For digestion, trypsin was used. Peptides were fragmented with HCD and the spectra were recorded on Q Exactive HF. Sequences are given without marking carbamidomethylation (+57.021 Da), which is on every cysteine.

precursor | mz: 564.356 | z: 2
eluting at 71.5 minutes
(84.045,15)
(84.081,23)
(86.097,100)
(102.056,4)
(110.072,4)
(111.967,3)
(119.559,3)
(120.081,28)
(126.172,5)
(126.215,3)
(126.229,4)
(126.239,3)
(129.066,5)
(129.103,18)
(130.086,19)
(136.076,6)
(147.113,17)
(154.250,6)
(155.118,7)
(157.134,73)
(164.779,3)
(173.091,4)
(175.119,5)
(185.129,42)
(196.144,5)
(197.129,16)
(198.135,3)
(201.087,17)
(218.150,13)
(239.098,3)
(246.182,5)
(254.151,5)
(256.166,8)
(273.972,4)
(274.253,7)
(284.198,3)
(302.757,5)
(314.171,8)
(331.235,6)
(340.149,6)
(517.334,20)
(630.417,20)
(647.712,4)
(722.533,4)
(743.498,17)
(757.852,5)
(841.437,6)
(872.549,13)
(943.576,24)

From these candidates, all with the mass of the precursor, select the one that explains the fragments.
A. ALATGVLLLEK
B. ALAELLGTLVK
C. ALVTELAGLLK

ALAELLGTLVK (B).

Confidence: firm
Peak annotations: imm L/I 86.097 | a2+ 157.134 | b2+ 185.129 | y9+ 943.576 | imm K-NH3 84.081 | y5+ 517.334 | y6+ 630.417 | y1-NH3+ 130.086 | y1-H2O+ 129.103 | y1+ 147.113 | int AE 201.087 | y7+ 743.498 | imm E-H2O 84.045 | y8+ 872.549 | int LAE 314.171 | b3+ 256.166 | y2+ 246.182 | int AE-CO 173.091 | imm E 102.056 | int LLG 284.198